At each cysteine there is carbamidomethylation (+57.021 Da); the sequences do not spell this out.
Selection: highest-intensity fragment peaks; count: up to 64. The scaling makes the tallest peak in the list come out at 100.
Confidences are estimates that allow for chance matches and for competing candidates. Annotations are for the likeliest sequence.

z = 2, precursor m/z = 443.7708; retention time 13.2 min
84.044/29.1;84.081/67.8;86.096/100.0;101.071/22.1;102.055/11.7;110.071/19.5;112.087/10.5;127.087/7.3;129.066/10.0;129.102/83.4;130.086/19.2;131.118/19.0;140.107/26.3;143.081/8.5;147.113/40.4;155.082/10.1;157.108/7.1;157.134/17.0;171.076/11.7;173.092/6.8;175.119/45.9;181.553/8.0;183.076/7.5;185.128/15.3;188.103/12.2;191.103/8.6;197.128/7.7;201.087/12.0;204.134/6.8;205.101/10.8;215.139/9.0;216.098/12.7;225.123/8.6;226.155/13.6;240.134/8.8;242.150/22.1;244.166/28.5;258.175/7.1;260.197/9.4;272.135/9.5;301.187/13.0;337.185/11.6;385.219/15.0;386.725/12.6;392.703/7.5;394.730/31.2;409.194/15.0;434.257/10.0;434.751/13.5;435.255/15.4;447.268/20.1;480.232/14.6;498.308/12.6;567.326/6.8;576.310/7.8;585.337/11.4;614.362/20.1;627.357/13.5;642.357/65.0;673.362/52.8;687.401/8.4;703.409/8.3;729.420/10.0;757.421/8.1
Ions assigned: -
ID: none found
Neutral mass: 885.527 Da

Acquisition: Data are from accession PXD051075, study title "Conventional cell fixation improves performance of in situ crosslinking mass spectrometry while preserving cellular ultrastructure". Organisms in this study: Escherichia coli and Homo sapiens. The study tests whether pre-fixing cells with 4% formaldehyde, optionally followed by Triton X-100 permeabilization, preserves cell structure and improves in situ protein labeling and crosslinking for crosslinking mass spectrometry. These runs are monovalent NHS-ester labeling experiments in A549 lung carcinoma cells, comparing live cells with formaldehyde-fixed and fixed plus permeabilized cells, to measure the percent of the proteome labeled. Live, formaldehyde-fixed or fixed+permeabilized A549 cells labeled with 1 mM NHS ester for 30 min, Tris-quenched, formaldehyde reversed by boiling, SP3 cleanup, trypsin digest, C18 ZipTip; nanoLC C18 50 cm, Orbitrap Eclipse DDA stepped HCD. enzyme=trypsin. The measurements used Orbitrap Eclipse as the mass spectrometer and HCD for fragmentation.